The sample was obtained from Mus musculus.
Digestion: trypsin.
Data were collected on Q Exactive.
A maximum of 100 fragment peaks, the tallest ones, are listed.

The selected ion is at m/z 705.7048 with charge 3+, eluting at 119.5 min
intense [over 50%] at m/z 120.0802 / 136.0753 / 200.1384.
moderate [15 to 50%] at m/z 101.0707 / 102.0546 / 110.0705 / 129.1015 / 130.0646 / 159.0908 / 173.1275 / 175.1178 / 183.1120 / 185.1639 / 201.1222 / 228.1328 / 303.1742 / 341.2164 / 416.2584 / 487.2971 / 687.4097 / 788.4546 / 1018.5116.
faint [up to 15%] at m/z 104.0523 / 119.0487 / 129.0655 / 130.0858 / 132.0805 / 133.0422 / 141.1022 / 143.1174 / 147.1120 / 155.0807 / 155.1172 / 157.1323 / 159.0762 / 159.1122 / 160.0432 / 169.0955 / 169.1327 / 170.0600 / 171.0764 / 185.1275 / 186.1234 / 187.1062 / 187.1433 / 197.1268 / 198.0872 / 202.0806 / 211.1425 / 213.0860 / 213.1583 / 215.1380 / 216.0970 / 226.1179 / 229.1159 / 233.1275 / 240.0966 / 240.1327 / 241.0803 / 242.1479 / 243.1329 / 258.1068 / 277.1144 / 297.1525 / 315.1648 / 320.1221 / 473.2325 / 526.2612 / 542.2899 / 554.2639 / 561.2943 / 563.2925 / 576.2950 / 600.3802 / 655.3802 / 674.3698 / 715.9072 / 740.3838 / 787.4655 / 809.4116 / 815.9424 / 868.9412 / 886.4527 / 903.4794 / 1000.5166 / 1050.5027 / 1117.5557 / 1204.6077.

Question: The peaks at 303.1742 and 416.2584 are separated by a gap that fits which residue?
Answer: The observed gap, 113.0842, agrees with the residue mass of leucine or isoleucine (L/I), 113.0841.

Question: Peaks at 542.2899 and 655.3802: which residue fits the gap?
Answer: The gap equals 113.0903 and corresponds to leucine or isoleucine (L/I), which has a residue mass of 113.0841.

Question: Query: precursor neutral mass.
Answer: The expression (m/z − 1.00728) × 3 evaluates to 2114.093 Da.

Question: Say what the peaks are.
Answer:
  200.14 a(2)
  228.13 b(2)
  1018.51 y(9)
  101.07 imm Q
  175.12 y(1)
  487.30 y(4)
  416.26 y(3)
  687.41 y(6)
  788.45 y(7)
  303.17 y(2)
  341.22 b(3)
  903.48 y(8)
  600.38 y(5)
  1204.61 y(11)
  315.16 int. ISN
  655.38 b(6)
  886.45 y(8)-NH3
  542.29 b(5)
  297.15 int. ISN-H2O

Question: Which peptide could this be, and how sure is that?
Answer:
1) NLISNLQQSVDDTSLAIQR	secure

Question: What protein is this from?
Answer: Collectin-12 (Colec12, Q8K4Q8), residues 218 to 236.

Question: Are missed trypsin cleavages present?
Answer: Zero.

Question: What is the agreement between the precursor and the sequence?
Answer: The expected m/z is 705.7062, making the error -2.0 ppm.

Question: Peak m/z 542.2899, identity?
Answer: You are looking at b(5) at m/z 542.2899, which corresponds to the first 5 residues (NLISN), charge 1+.